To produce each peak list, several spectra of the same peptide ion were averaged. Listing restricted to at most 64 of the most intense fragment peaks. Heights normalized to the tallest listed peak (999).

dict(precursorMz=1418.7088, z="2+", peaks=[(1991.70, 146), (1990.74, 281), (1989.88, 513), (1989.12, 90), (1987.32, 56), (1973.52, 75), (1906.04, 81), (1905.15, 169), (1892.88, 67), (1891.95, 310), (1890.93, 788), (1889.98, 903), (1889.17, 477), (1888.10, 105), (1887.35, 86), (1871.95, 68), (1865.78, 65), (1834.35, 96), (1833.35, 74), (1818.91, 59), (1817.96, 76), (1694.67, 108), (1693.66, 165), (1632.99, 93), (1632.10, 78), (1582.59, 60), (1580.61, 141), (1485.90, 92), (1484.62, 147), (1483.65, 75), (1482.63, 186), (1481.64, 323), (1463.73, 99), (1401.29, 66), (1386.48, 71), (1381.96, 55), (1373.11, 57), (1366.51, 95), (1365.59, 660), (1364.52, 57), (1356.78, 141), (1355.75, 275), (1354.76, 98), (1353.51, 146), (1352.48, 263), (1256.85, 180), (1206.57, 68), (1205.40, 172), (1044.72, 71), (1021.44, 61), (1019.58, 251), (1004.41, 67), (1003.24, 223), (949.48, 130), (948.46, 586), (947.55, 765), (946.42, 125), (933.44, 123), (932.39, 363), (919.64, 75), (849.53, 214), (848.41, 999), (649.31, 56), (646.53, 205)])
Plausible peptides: {"[iTRAQ8plex]-VLESDVPVLVEFWAPW[Oxidation]C[Carbamidomethyl]GPC[Carbamidomethyl]R": 0.55, "[iTRAQ8plex]-VLESDVPVLVEFW[Oxidation]APWC[Carbamidomethyl]GPC[Carbamidomethyl]R": 0.40}
The doubt is over which residue is modified.
Source protein: Thioredoxin M4, chloroplastic (At3g15360, Q9SEU6); Protein positions: 100-120; Protein's organism: Arabidopsis thaliana
Peak identities, taking the likeliest candidate:
mz,ion
646.53,b3
649.31,y5
848.41,b5
849.53,b5 13C
919.64,a6
947.55,b6
1019.58,y8
1044.72,b7
1205.40,y9
1206.57,y9 13C
1256.85,b9
1352.48,y10
1353.51,y10 13C
1355.75,b10
1356.78,b10 13C
1463.73,y11-H2O
1481.64,y11
1482.63,y11 13C
1580.61,y12
1632.10,b12
1632.99,b12 13C
1693.66,y13
1694.67,y13 13C
1817.96,b13
1818.91,b13 13C
1871.95,y15-H2O
1889.17,b14
1889.98,y15
1890.93,y15 13C
1989.12,y16

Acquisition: The sample derives from Arabidopsis thaliana. Method used for fragmentation: CID. Expect fragment mass errors of up to 0.5 m/z.